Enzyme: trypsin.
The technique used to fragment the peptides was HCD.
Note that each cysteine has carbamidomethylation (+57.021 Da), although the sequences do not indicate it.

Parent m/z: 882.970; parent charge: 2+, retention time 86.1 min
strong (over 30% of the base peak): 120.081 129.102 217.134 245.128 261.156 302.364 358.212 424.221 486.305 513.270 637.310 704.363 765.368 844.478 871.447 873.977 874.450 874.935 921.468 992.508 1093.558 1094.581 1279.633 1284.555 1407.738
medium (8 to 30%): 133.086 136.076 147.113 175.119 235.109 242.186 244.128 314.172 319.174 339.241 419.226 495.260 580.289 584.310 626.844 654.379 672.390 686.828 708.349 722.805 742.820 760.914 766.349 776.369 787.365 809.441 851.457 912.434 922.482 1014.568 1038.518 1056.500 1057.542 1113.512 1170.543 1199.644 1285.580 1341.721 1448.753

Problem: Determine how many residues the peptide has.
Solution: The peptide has 15 residues.

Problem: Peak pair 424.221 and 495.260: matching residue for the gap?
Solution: The gap amounts to 71.039; the matching residue is alanine (A) at residue mass 71.037.

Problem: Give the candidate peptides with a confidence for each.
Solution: {"FPIKWTAPESLAYNK": 0.99}

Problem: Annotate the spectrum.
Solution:
parent-NH3 2+	874.450
y8	921.468
y11	1279.633
y10	1093.558
b2	245.128
y1-H2O	129.102
b3	358.212
parent-H2O 2+	873.977
y12 2+	704.363
b4	486.305
y9	992.508
y2	261.156
y3	424.221
Imm-F	120.081
b7	844.478
a2	217.134
y12	1407.738
y4	495.260
b5-H2O	654.379
y14 2+	809.441
internal PIK	339.241
b5	672.390
y1	147.113
Imm-Y	136.076
internal IK	242.186
b12	1341.721
b11-H2O 2+	626.844
internal AY	235.109
y13 2+	760.914
y2-NH3	244.128

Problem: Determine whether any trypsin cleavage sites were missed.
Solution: Number missed: 1, directly after K4.

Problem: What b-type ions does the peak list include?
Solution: b2, b3, b4, b5, b7 and b12.